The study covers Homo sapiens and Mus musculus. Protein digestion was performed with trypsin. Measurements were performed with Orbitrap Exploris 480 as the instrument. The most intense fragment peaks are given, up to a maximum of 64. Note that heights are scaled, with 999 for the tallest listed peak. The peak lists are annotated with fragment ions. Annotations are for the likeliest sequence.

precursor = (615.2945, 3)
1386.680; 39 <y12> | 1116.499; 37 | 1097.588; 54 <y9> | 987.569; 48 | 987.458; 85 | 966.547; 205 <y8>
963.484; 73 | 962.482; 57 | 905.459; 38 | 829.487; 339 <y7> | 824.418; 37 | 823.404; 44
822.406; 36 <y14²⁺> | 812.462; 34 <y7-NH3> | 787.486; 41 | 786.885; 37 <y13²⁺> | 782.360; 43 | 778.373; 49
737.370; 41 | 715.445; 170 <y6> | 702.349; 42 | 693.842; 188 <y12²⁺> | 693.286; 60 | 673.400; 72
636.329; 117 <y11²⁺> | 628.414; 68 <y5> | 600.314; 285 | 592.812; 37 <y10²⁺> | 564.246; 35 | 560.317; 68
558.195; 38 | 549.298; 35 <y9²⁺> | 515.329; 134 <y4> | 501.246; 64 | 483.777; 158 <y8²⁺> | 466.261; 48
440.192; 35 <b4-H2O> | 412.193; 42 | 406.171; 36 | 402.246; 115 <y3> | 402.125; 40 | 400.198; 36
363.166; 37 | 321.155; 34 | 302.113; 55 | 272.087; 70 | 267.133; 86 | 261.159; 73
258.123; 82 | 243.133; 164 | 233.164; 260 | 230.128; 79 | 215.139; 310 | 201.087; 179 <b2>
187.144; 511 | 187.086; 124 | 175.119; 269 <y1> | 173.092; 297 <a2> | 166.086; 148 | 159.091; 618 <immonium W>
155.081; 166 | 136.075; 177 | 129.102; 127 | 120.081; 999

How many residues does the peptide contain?
Peptide length = 16 residues.

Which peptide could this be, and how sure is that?
  EAAWDSSMHNSLLLNR, probability 0.99

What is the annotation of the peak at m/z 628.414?
m/z 628.414: y5, the last 5 residues (LLLNR), charge 1+.

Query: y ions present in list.
y1, y3, y4, y5, y6, y7, y8, y9, y10, y11, y12, y13 and y14.